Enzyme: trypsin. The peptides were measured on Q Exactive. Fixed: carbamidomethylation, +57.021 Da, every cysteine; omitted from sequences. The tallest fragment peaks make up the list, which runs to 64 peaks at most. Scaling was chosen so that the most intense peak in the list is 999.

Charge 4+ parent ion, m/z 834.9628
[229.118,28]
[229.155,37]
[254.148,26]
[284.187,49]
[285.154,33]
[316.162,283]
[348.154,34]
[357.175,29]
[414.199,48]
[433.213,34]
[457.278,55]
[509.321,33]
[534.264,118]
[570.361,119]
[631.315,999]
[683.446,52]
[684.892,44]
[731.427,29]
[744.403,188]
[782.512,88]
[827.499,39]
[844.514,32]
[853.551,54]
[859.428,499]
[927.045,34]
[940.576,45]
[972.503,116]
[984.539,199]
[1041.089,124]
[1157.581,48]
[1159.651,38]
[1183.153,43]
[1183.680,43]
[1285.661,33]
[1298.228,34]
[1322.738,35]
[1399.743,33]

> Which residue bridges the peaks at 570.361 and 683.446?
Delta = 113.085; match: leucine or isoleucine (L/I) (residue mass 113.084).

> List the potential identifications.
TNKLIIVASPAAFERIQDIVGQIDIPTSGGGR (prob. 99%)

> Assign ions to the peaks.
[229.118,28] internal-DI
[229.155,37] n/a
[254.148,26] n/a
[284.187,49] n/a
[285.154,33] internal-VGQ
[316.162,283] y(7)++
[348.154,34] internal-AFE
[357.175,29] internal-IQD
[414.199,48] internal-GQID
[433.213,34] y(5)
[457.278,55] b(4)
[509.321,33] n/a
[534.264,118] y(6)
[570.361,119] b(5)
[631.315,999] y(7)
[683.446,52] b(6)
[684.892,44] n/a
[731.427,29] n/a
[744.403,188] y(8)
[782.512,88] b(7)
[827.499,39] n/a
[844.514,32] n/a
[853.551,54] b(8)
[859.428,499] y(9)
[927.045,34] b(17)++
[940.576,45] b(9)
[972.503,116] y(10)
[984.539,199] b(18)++
[1041.089,124] b(19)++
[1157.581,48] y(12)
[1159.651,38] n/a
[1183.153,43] b(22)++
[1183.680,43] n/a
[1285.661,33] n/a
[1298.228,34] n/a
[1322.738,35] n/a
[1399.743,33] n/a

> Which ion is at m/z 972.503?
m/z 972.503 = y(10); the last 10 residues (IDIPTSGGGR), charge 1+.